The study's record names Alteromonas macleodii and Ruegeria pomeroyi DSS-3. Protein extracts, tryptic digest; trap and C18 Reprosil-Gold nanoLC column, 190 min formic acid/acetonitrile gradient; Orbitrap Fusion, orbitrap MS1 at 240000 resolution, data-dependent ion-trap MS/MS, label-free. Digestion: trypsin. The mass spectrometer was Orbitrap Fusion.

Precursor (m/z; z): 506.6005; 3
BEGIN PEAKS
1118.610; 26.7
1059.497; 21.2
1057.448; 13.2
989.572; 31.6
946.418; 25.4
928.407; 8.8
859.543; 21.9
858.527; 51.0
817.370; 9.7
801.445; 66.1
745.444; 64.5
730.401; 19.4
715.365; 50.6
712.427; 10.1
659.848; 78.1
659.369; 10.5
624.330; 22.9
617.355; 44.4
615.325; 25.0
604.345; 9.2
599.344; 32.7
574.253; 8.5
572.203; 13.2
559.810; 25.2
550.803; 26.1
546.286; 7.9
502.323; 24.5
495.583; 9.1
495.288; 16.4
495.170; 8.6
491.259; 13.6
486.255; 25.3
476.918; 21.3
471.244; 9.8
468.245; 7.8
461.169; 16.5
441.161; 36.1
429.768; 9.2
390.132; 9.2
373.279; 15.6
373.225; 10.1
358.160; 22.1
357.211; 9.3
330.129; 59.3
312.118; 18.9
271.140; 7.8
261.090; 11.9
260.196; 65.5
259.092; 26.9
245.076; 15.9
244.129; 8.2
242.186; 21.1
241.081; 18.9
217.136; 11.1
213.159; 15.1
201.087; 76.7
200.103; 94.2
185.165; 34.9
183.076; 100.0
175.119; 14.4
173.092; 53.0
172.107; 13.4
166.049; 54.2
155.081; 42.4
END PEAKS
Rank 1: AQAEEMLKDEILK - 0.99
Modified residues: none
Calculated monoisotopic mass: 1516.7807 Da
Error: -0.7 ppm
Matched intensity: 71%
Backbone bonds with an ion: 10 of 12
Interpreted peaks: 172.107 a2; 173.092 int AE-CO; 183.076 b2-NH3; 200.103 b2; 201.087 int AE; 241.081 int EE-H2O; 242.186 y2-H2O; 244.129 int KD; 245.076 int DE; 259.092 int EE; 260.196 y2; 261.090 int EM; 271.140 b3; 312.118 int AEE-H2O; 330.129 int AEE; 357.211 int LKD; 358.160 int DEI; 373.225 y6^2+; 373.279 y3; 390.132 int EEM; 429.768 y7^2+; 461.169 int AEEM; 471.244 int DEIL; 486.255 int LKDE; 495.288 y8^2+; 502.323 y4; 550.803 y9-H2O^2+; 559.810 y9^2+; 599.344 y5-H2O; 615.325 y10-H2O^2+; 617.355 y5; 624.330 y10^2+; 659.848 y11^2+; 715.365 y12-NH3^2+; 745.444 y6; 858.527 y7; 989.572 y8; 1118.610 y9